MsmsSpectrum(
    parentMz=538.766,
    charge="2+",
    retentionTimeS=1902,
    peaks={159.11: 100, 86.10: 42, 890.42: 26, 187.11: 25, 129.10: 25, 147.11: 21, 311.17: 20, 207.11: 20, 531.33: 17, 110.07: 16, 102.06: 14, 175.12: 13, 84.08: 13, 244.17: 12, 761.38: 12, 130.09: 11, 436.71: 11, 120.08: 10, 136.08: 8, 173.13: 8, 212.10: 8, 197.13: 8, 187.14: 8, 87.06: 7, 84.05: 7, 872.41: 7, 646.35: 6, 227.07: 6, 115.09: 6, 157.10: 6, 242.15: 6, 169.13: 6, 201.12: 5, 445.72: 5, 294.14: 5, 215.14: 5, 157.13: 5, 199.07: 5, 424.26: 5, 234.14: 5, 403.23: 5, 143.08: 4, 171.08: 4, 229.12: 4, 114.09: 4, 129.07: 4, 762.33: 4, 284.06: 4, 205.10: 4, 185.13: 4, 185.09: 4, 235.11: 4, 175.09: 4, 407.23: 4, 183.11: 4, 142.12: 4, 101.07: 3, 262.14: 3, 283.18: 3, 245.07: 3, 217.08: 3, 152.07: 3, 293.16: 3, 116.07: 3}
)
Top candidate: SVEDDLRDK (99%)
Bonds covered: 6 of 8; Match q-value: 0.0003; Organism: Caenorhabditis elegans; Precursor neutral mass: 1075.517 Da
Matched peaks: 147.11 -> y1; 262.14 -> y2; 531.33 -> y4; 646.35 -> y5; 761.38 -> y6; 890.42 -> y7; 445.72 -> y7^2; 187.11 -> b2; 129.10 -> y1-H2O; 130.09 -> y1-NH3; 872.41 -> y7-H2O; 436.71 -> y7-H2O^2; 159.11 -> a2; 201.12 -> VE-CO internal; 229.12 -> VE internal; 84.05 -> E-H2O immonium; 84.08 -> K-NH3 immonium; 86.10 -> L/I immonium; 102.06 -> E immonium

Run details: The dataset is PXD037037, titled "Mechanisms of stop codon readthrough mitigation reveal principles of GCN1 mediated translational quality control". Organisms in this study: Caenorhabditis elegans and Homo sapiens. The protease used was trypsin. Acquisition details: instrument Q Exactive HF, fragmentation HCD.